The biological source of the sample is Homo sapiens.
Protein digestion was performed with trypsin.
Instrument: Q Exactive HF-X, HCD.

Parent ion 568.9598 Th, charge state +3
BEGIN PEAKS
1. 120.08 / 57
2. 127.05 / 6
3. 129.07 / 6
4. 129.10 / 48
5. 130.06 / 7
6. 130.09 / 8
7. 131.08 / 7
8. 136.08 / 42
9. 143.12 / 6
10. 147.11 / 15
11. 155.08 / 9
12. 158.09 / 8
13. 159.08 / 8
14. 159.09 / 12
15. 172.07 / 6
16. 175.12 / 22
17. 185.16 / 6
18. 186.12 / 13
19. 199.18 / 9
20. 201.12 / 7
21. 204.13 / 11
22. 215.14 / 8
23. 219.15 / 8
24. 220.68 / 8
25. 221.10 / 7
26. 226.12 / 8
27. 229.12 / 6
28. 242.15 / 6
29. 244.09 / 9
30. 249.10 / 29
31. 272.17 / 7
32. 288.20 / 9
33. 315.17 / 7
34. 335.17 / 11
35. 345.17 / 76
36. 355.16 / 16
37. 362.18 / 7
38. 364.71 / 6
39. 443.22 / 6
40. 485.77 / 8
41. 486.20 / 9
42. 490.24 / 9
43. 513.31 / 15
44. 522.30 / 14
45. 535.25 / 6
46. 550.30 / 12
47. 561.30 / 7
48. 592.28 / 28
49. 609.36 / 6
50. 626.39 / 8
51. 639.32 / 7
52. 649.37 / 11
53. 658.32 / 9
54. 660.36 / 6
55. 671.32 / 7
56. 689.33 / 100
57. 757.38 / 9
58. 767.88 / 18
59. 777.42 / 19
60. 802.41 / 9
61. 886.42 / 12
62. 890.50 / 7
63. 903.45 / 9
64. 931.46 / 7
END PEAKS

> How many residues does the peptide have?
Residue count: 16.

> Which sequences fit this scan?
1) QDVGKFVELPGAEMGK, 99%

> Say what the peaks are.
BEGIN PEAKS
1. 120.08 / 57 Imm-F
2. 127.05 / 6 unknown
3. 129.07 / 6 int. GA
4. 129.10 / 48 y_1-H2O
5. 130.06 / 7 unknown
6. 130.09 / 8 y_1-NH3
7. 131.08 / 7 unknown
8. 136.08 / 42 unknown
9. 143.12 / 6 unknown
10. 147.11 / 15 y_1
11. 155.08 / 9 int. PG
12. 158.09 / 8 unknown
13. 159.08 / 8 unknown
14. 159.09 / 12 unknown
15. 172.07 / 6 unknown
16. 175.12 / 22 unknown
17. 185.16 / 6 unknown
18. 186.12 / 13 y_2-H2O
19. 199.18 / 9 unknown
20. 201.12 / 7 int. VE-CO
21. 204.13 / 11 y_2
22. 215.14 / 8 unknown
23. 219.15 / 8 unknown
24. 220.68 / 8 unknown
25. 221.10 / 7 unknown
26. 226.12 / 8 int. PGA
27. 229.12 / 6 int. VE
28. 242.15 / 6 unknown
29. 244.09 / 9 b_2
30. 249.10 / 29 unknown
31. 272.17 / 7 unknown
32. 288.20 / 9 unknown
33. 315.17 / 7 unknown
34. 335.17 / 11 y_3
35. 345.17 / 76 y_7++
36. 355.16 / 16 int. PGAE
37. 362.18 / 7 unknown
38. 364.71 / 6 unknown
39. 443.22 / 6 b_8-H2O++
40. 485.77 / 8 unknown
41. 486.20 / 9 int. PGAEM
42. 490.24 / 9 unknown
43. 513.31 / 15 unknown
44. 522.30 / 14 unknown
45. 535.25 / 6 y_5
46. 550.30 / 12 unknown
47. 561.30 / 7 unknown
48. 592.28 / 28 y_6
49. 609.36 / 6 unknown
50. 626.39 / 8 unknown
51. 639.32 / 7 unknown
52. 649.37 / 11 unknown
53. 658.32 / 9 b_6-NH3
54. 660.36 / 6 unknown
55. 671.32 / 7 y_7-H2O
56. 689.33 / 100 y_7
57. 757.38 / 9 unknown
58. 767.88 / 18 unknown
59. 777.42 / 19 unknown
60. 802.41 / 9 y_8
61. 886.42 / 12 b_8-NH3
62. 890.50 / 7 unknown
63. 903.45 / 9 b_8
64. 931.46 / 7 unknown
END PEAKS

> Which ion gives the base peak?
The annotation at m/z 689.33 is y_7, which stands for the last 7 residues (PGAEMGK), charge 1+.

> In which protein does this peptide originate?
Bifunctional glutamate/proline--tRNA ligase (EPRS1, P07814), residues 182 to 197.

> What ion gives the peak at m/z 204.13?
Ion y_2 is the peak at m/z 204.13: the last 2 residues (GK), charge 1+.